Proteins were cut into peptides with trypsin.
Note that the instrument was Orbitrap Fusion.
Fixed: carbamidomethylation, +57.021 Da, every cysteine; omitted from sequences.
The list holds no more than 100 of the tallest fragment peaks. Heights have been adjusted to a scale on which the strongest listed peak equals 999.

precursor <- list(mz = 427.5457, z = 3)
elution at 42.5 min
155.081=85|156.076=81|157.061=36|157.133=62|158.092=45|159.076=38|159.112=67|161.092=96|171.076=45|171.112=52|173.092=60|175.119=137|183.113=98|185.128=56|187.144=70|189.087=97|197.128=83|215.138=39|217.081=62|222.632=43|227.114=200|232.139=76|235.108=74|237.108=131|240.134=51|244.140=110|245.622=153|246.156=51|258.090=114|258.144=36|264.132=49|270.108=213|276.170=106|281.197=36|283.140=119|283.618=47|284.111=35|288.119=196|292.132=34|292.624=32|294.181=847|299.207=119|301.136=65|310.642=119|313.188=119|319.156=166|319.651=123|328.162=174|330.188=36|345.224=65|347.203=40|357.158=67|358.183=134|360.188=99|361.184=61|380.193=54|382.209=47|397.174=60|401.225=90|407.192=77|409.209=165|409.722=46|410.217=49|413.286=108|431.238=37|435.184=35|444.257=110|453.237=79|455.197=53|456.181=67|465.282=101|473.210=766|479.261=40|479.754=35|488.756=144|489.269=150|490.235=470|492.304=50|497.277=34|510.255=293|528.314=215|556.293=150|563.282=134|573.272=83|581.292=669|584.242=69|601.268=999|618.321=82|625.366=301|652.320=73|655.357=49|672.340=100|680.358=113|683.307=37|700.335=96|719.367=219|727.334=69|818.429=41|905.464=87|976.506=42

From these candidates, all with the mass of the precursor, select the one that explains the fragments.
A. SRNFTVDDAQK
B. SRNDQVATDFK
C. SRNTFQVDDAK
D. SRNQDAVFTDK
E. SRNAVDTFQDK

Answer: B
A count of matched b and y ions gives 2 for A, 12 for B, 2 for C, 6 for D and 3 for E.

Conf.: secure, 99%
Ion assignments: 601.268 [b5], 294.181 [y2], 473.210 [b4], 581.292 [y5], 510.255 [y4], 270.108 [internal ATD-H2O], 227.114 [b2-NH3], 288.119 [internal ATD], 409.209 [y3], 563.282 [y5-H2O], 358.183 [b3], 237.108 [b4^2+], 680.358 [y6], 244.140 [b2], 276.170 [y2-H2O], 672.340 [a6], 700.335 [b6], 155.081 [internal AT-H2O], 573.272 [a5], 584.242 [b5-NH3], 456.181 [b4-NH3], 301.136 [b5^2+], 217.081 [internal TD], 173.092 [internal AT], 455.197 [b4-H2O], 171.112 [internal VA], 683.307 [b6-NH3], 330.188 [a3], 435.184 [internal ATDF], 292.132 [b5-H2O^2+], 292.624 [b5-NH3^2+]
Further peaks fit a co-eluting peptide: STIASVTEKEGR [z=3] - 175.119 [y1], 189.087 [b2], 232.139 [y2], 361.184 [y3], 618.321 [y5], 719.367 [y6], 905.464 [y8], 976.506 [y9]